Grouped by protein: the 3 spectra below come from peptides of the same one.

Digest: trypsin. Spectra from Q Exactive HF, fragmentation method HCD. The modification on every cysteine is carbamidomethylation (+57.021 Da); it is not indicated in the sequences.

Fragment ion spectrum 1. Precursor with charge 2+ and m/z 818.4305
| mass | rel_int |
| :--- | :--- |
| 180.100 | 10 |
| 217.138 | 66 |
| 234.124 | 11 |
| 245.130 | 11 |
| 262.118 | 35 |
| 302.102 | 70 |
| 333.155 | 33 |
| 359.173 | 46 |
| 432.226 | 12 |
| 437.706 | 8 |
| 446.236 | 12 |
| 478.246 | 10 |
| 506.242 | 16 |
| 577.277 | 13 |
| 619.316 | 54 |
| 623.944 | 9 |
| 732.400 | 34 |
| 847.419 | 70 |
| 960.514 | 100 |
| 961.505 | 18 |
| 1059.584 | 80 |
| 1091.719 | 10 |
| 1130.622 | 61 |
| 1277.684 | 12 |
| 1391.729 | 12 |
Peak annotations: a2 = 217.14 | internal NF-CO = 234.12 | b2 = 245.13 | internal NF = 262.12 | internal NFA = 333.16 | b3 = 359.17 | internal NFAV = 432.23 | internal INFA = 446.24 | a4 = 478.25 | b4 = 506.24 | b5 = 577.28 | y6 = 619.32 | y7 = 732.40 | y8 = 847.42 | y9 = 960.51 | y10 = 1059.58 | y11 = 1130.62 | y12 = 1277.68 | y13 = 1391.73
Peptide candidates:
- MINFAVIDLGSNSVR: 99%

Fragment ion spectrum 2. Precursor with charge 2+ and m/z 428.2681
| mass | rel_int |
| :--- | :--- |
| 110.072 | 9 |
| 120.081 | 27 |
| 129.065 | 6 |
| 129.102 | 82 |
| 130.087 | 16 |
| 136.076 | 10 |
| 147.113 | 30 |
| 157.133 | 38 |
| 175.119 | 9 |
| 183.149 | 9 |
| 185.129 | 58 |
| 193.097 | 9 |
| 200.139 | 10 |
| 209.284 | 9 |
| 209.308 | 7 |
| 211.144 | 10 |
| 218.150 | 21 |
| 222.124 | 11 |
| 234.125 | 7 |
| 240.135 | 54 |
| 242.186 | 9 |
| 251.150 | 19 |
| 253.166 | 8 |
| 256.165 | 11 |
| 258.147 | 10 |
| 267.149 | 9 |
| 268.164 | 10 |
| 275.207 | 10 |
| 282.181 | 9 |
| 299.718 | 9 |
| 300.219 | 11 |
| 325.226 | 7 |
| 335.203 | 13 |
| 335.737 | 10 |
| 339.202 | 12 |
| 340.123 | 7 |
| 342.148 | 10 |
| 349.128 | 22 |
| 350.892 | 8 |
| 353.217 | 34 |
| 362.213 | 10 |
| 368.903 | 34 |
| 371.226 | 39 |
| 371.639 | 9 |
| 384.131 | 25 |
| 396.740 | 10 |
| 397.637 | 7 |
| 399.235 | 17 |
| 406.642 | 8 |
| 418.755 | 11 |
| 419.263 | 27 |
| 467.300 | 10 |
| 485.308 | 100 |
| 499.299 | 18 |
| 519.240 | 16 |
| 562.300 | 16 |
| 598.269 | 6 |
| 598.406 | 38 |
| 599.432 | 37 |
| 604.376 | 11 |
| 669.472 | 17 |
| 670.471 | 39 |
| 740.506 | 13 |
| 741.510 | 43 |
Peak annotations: y1-H2O = 129.10 | y1-NH3 = 130.09 | y1 = 147.11 | y2-H2O = 200.14 | y2 = 218.15 | b2-H2O = 240.14 | b2 = 258.15 | internal IPG = 268.16 | internal PGLA = 339.20 | b3-H2O = 353.22 | b3 = 371.23 | precursor-H2O++ = 419.26 | y5 = 485.31
Peptide candidates:
- EKIPGLAK: 95%

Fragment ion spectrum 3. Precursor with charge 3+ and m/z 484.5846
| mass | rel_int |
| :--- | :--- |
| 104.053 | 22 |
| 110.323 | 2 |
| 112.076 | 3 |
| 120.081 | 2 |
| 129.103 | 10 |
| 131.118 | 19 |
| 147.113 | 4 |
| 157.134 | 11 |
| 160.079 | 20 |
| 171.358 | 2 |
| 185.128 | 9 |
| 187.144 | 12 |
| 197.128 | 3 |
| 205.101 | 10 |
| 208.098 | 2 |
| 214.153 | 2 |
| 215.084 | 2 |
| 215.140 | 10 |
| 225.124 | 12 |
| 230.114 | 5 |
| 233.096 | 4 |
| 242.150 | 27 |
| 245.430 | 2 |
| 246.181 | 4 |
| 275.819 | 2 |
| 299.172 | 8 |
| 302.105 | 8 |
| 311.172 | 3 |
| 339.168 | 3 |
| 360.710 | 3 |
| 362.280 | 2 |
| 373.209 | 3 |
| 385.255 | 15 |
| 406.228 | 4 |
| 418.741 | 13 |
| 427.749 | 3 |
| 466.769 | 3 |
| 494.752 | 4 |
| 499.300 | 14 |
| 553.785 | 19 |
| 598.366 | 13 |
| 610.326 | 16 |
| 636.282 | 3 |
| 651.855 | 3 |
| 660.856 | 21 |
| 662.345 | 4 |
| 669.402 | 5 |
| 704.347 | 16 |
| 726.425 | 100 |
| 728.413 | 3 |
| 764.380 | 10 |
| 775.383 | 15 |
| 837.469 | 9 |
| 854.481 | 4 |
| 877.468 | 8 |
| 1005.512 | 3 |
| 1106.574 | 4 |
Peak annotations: Imm-M = 104.05 | y1-H2O = 129.10 | y1 = 147.11 | a2 = 205.10 | b2-H2O = 215.08 | b2 = 233.10 | y4 = 406.23 | y9-NH3++ = 494.75 | y10++ = 553.79 | y11++ = 610.33 | y6 = 636.28 | y12-H2O++ = 651.86 | y12++ = 660.86 | y7 = 764.38 | y8 = 877.47 | y9 = 1005.51 | y10 = 1106.57
Peptide candidates:
- MTITQIKDDGTTK: 99%

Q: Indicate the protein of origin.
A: Exopolyphosphatase (BSQ49_04575, A0A3S6QNK2, Liquorilactobacillus hordei).

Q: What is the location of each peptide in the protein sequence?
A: MINFAVIDLGSNSVR (1-15), MTITQIKDDGTTK (16-28), EKIPGLAK (256-263).

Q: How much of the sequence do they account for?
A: 12% coverage, from 36 of 308 residues.